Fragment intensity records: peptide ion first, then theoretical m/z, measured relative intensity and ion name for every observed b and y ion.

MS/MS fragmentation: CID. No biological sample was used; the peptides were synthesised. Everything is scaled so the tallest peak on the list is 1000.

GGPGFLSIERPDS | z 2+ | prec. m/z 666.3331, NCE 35
269.124 / 60 <b4>;
318.130 / 390 <y3>;
416.193 / 360 <b5>;
474.231 / 380 <y4>;
507.772 / 30 <b10 2+>;
529.277 / 630 <b6>;
532.275 / 270 <y9 2+>;
556.298 / 110 <b11 2+>;
560.785 / 60 <y10 2+>;
603.273 / 620 <y5>;
609.312 / 1000 <y11 2+>;
613.812 / 410 <b12 2+>;
616.309 / 200 <b7>;
637.822 / 40 <y12 2+>;
716.357 / 270 <y6>;
729.393 / 170 <b8>;
803.389 / 960 <y7>;
858.436 / 180 <b9>;
916.473 / 630 <y8>;
1014.537 / 740 <b10>;
1063.542 / 90 <y9>;
1120.563 / 30 <y10>

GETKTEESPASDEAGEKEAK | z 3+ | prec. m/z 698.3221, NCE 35
218.150 / 90 <y2>;
288.119 / 20 <b3>;
331.179 / 20 <y6 2+>;
347.193 / 40 <y3>;
366.698 / 60 <y7 2+>;
416.214 / 30 <b4>;
431.219 / 70 <y8 2+>;
475.287 / 80 <y4>;
488.733 / 80 <y9 2+>;
517.262 / 70 <b5>;
532.249 / 130 <y10 2+>;
559.254 / 80 <b11 2+>;
567.767 / 40 <y11 2+>;
604.330 / 60 <y5>;
616.294 / 280 <y12 2+>;
646.304 / 20 <b6>;
659.810 / 340 <y13 2+>;
661.352 / 400 <y6>;
716.807 / 30 <b14 2+>;
724.331 / 110 <y14 2+>;
732.389 / 270 <y7>;
775.347 / 20 <b7>;
788.852 / 180 <y15 2+>;
809.839 / 60 <b16 2+>;
839.376 / 830 <y16 2+>;
861.431 / 160 <y8>;
862.379 / 130 <b8>;
873.887 / 80 <b17 2+>;
903.424 / 50 <y17 2+>;
938.408 / 1000 <b18 2+>;
953.947 / 30 <y18 2+>;
973.927 / 100 <b19 2+>;
976.458 / 100 <y9>;
1030.469 / 30 <b10>;
1063.490 / 160 <y10>;
1117.501 / 20 <b11>;
1134.527 / 40 <y11>;
1231.580 / 50 <y12>;
1232.528 / 80 <b12>;
1318.612 / 10 <y13>;
1361.570 / 10 <b13>

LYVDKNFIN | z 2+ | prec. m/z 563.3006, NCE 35
246.145 / 50 <y2>;
277.155 / 480 <b2>;
376.223 / 90 <b3>;
393.213 / 20 <y3>;
425.227 / 50 <y7 2+>;
440.732 / 90 <b7 2+>;
491.250 / 90 <b4>;
497.274 / 700 <b8 2+>;
506.759 / 260 <y8 2+>;
507.256 / 160 <y4>;
619.345 / 30 <b5>;
635.351 / 50 <y5>;
733.388 / 10 <b6>;
750.378 / 310 <y6>;
849.446 / 1000 <y7>;
880.456 / 230 <b7>;
993.540 / 710 <b8>;
1012.510 / 40 <y8>

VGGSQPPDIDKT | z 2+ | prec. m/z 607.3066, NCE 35
214.119 / 10 <b3>;
248.160 / 30 <y2>;
301.151 / 20 <b4>;
363.187 / 60 <y3>;
393.206 / 20 <y7 2+>;
429.209 / 210 <b5>;
457.235 / 10 <y8 2+>;
476.271 / 60 <y4>;
526.262 / 40 <b6>;
529.262 / 50 <y10 2+>;
547.777 / 200 <b11 2+>;
557.772 / 80 <y11 2+>;
591.298 / 30 <y5>;
688.351 / 90 <y6>;
738.342 / 50 <b8>;
785.404 / 1000 <y7>;
851.426 / 90 <b9>;
913.463 / 30 <y8>;
966.453 / 90 <b10>;
1000.495 / 20 <y9>;
1057.516 / 20 <y10>;
1094.548 / 20 <b11>;
1114.537 / 20 <y11>

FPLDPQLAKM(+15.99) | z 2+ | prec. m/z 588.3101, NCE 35
245.128 / 90 <b2>;
294.148 / 100 <y2>;
352.194 / 90 <y6 2+>;
358.213 / 70 <b3>;
365.185 / 100 <y3>;
409.707 / 20 <y7 2+>;
466.250 / 30 <y8 2+>;
473.239 / 900 <b4>;
478.269 / 50 <y4>;
505.787 / 30 <b9 2+>;
514.776 / 570 <y9 2+>;
570.292 / 140 <b5>;
698.351 / 50 <b6>;
703.381 / 1000 <y6>;
811.435 / 120 <b7>;
818.408 / 200 <y7>;
882.472 / 220 <b8>;
931.492 / 170 <y8>;
1010.567 / 180 <b9>;
1028.544 / 30 <y9>

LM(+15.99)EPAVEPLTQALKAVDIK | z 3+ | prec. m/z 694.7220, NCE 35
260.197 / 80 <y2>;
261.127 / 80 <b2>;
390.169 / 120 <b3>;
545.329 / 20 <y5>;
558.259 / 20 <b5>;
657.328 / 70 <b6>;
673.424 / 80 <y6>;
713.419 / 80 <y13 2+>;
762.953 / 50 <y14 2+>;
786.370 / 20 <b7>;
798.472 / 20 <y15 2+>;
846.998 / 1000 <y16 2+>;
854.471 / 20 <b16 2+>;
911.985 / 810 <b17 2+>;
985.604 / 20 <y9>;
1296.650 / 20 <b12>

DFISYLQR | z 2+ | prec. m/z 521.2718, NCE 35
175.119 / 90 <y1>;
263.103 / 560 <b2>;
303.178 / 130 <y2>;
333.682 / 10 <y5 2+>;
376.187 / 430 <b3>;
390.224 / 210 <y6 2+>;
416.262 / 210 <y3>;
463.219 / 230 <b4>;
579.325 / 180 <y4>;
626.282 / 40 <b5>;
666.357 / 1000 <y5>;
739.366 / 90 <b6>;
779.441 / 500 <y6>;
867.425 / 70 <b7>

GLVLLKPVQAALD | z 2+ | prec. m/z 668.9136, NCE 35
247.129 / 80 <y2>;
270.181 / 40 <b3>;
318.166 / 20 <y3>;
361.252 / 20 <b7 2+>;
383.265 / 50 <b4>;
389.203 / 20 <y4>;
410.786 / 20 <b8 2+>;
474.816 / 10 <b9 2+>;
477.785 / 10 <y9 2+>;
496.349 / 320 <b5>;
510.334 / 200 <b10 2+>;
517.262 / 70 <y5>;
534.327 / 30 <y10 2+>;
545.853 / 550 <b11 2+>;
583.861 / 60 <y11 2+>;
602.395 / 1000 <b12 2+>;
616.330 / 70 <y6>;
624.444 / 180 <b6>;
713.383 / 140 <y7>;
820.565 / 60 <b8>;
841.478 / 130 <y8>;
948.624 / 50 <b9>;
954.562 / 60 <y9>;
1019.661 / 70 <b10>;
1067.646 / 30 <y10>;
1090.698 / 260 <b11>

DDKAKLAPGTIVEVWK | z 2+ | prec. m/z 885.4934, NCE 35
333.192 / 40 <y2>;
359.156 / 20 <b3>;
430.193 / 100 <b4>;
432.261 / 40 <y3>;
466.266 / 10 <y8 2+>;
499.269 / 10 <b10 2+>;
558.288 / 90 <b5>;
561.303 / 40 <y4>;
605.346 / 20 <b12 2+>;
606.853 / 20 <y11 2+>;
660.372 / 40 <y5>;
669.867 / 20 <b13 2+>;
670.900 / 20 <y12 2+>;
671.372 / 160 <b6>;
706.419 / 120 <y13 2+>;
719.401 / 30 <b14 2+>;
742.409 / 510 <b7>;
770.466 / 500 <y14 2+>;
773.456 / 50 <y6>;
812.441 / 80 <b15 2+>;
827.980 / 350 <y15 2+>;
839.462 / 70 <b8>;
874.503 / 60 <y7>;
931.525 / 50 <y8>;
997.531 / 40 <b10>;
1028.578 / 1000 <y9>;
1099.615 / 570 <y10>;
1110.615 / 50 <b11>;
1209.684 / 40 <b12>;
1212.699 / 340 <y11>;
1338.726 / 50 <b13>;
1340.794 / 100 <y12>;
1411.831 / 60 <y13>;
1437.795 / 110 <b14>;
1623.874 / 20 <b15>

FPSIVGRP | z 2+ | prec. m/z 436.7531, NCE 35
245.128 / 360 <b2>;
272.172 / 30 <y2>;
314.692 / 100 <y6 2+>;
329.193 / 300 <y3>;
332.160 / 110 <b3>;
363.219 / 880 <y7 2+>;
379.221 / 40 <b7 2+>;
428.262 / 1000 <y4>;
541.346 / 100 <y5>;
544.313 / 110 <b5>;
601.334 / 10 <b6>;
628.378 / 600 <y6>;
725.430 / 130 <y7>;
757.436 / 20 <b7>

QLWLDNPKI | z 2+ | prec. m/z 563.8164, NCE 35
242.150 / 143 <b2>;
260.197 / 143 <y2>;
357.250 / 357 <y3>;
428.229 / 214 <b3>;
443.245 / 500 <y7 2+>;
471.293 / 714 <y4>;
498.269 / 929 <b8 2+>;
499.787 / 214 <y8 2+>;
541.313 / 857 <b4>;
586.320 / 1000 <y5>;
656.340 / 143 <b5>;
699.404 / 571 <y6>;
770.383 / 71 <b6>;
885.483 / 571 <y7>;
995.531 / 143 <b8>

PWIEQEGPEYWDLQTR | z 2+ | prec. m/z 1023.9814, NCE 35
397.223 / 80 <b3>;
404.225 / 60 <y3>;
517.309 / 240 <y4>;
526.266 / 150 <b4>;
632.336 / 220 <y5>;
654.325 / 110 <b5>;
761.352 / 20 <y12 2+>;
783.367 / 350 <b6>;
818.416 / 340 <y6>;
825.873 / 10 <y13 2+>;
840.389 / 120 <b7>;
882.415 / 40 <y14 2+>;
937.441 / 20 <b8>;
975.455 / 50 <y15 2+>;
981.479 / 230 <y7>;
1066.484 / 80 <b9>;
1110.521 / 20 <y8>;
1207.574 / 490 <y9>;
1229.547 / 130 <b10>;
1264.596 / 1000 <y10>;
1393.638 / 320 <y11>;
1415.627 / 80 <b11>;
1521.697 / 170 <y12>;
1530.654 / 110 <b12>;
1643.738 / 40 <b13>;
1650.740 / 160 <y13>;
1763.823 / 110 <y14>;
1771.796 / 30 <b14>;
1872.844 / 20 <b15>